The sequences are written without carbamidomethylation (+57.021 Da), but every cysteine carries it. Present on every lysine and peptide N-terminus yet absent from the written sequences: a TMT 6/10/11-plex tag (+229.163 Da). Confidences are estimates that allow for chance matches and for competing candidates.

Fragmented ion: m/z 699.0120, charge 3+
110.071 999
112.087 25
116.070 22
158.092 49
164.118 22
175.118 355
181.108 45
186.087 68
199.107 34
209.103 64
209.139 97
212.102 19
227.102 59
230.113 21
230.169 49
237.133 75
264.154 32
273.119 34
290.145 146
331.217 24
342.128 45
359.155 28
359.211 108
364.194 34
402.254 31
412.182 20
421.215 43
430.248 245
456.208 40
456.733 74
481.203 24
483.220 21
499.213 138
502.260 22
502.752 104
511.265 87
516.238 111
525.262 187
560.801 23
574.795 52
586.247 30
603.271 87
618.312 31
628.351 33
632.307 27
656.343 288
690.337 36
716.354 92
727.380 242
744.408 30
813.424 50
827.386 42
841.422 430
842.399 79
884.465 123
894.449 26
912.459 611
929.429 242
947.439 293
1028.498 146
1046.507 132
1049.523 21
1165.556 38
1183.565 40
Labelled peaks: none
Leading candidate: no reliable match
Neutral mass: 2094.014 Da

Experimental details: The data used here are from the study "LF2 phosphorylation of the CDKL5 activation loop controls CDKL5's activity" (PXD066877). The sample material stems from Chlamydomonas reinhardtii. Proteins were subjected to digestion with trypsin. Precursor fragmentation: HCD.